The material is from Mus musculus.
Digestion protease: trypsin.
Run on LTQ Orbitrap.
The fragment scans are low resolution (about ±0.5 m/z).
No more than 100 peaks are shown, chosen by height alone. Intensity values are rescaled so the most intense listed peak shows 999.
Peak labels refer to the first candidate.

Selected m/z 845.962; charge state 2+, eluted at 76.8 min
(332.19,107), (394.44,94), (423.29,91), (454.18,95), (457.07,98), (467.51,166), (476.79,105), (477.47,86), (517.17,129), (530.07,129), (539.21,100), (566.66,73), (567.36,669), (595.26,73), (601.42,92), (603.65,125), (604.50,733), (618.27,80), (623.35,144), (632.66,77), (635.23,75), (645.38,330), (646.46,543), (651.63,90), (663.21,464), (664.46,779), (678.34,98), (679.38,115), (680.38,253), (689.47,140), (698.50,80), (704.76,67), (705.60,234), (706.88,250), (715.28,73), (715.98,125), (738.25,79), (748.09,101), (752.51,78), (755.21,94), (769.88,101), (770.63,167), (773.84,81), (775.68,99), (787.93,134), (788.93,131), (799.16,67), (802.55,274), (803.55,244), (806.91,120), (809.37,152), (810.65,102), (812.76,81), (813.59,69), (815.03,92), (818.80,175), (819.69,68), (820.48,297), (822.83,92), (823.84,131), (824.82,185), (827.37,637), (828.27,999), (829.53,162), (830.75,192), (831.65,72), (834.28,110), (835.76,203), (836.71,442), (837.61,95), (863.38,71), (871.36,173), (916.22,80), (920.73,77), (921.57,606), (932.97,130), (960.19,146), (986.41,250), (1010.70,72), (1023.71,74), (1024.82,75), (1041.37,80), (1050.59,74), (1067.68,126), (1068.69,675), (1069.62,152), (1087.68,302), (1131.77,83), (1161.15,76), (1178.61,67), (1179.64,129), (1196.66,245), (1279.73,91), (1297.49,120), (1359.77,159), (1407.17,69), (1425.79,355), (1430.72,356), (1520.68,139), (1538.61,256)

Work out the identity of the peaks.
332.19 (b3+); 394.44 (y3+); 595.26 (a5+); 604.50 (y5+); 623.35 (b5+); 680.38 (y11++); 705.60 (y6+); 715.98 (y12++); 752.51 (b6-H2O+); 770.63 (b6+); 802.55 (y7-H2O+); 820.48 (y7+); 836.71 (p-H2O++); 871.36 (b7+); 921.57 (y8+); 986.41 (b8+); 1050.59 (y9-H2O+); 1068.69 (y9+); 1087.68 (b9+); 1178.61 (y10-H2O+); 1179.64 (y10-NH3+); 1196.66 (y10+); 1279.73 (b11-H2O+); 1297.49 (b11+); 1359.77 (y11+); 1425.79 (b12+); 1430.72 (y12+)

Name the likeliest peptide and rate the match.
FIAYQFTDTPLQIK(+6)
Confidence in the match: 99%

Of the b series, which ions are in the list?
b3, b5, b6, b7, b8, b9, b11 and b12.

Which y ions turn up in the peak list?
y3, y5, y6, y7, y8, y9, y10, y11 and y12.

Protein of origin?
Transcription elongation factor SPT5 (Supt5h, O55201), residues 198 to 211; the same sequence is also encoded elsewhere (other genes: 1).